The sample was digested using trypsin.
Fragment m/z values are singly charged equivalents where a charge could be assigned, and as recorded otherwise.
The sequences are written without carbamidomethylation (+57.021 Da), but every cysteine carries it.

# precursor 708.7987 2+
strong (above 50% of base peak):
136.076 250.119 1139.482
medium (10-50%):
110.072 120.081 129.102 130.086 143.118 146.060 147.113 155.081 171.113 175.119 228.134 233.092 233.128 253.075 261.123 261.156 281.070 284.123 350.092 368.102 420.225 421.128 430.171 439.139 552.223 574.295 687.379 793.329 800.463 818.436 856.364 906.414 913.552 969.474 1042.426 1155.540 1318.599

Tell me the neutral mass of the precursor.
Neutral mass: 1415.583 Da; formula: (m/z − 1.00728) × 2.

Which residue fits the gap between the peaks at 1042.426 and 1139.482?
A difference of 97.056 is observed; it matches proline (P), residue mass 97.053.

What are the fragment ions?
147.113 y1+, 420.225 y3+, 856.364 y6+, 1042.426 y8+, 1139.482 y9+, 129.102 y1-H2O+, 130.086 y1-NH3+, 250.119 a2+, 155.081 internal PG, 233.128 internal YP-CO, 261.123 internal YP, 284.123 internal PGE, 120.081 imm F, 136.076 imm Y

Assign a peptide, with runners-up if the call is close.
#1 NYPGEFCESWK - 99%

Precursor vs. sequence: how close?
The calculated m/z comes out at 708.7981, for an error of +0.9 ppm.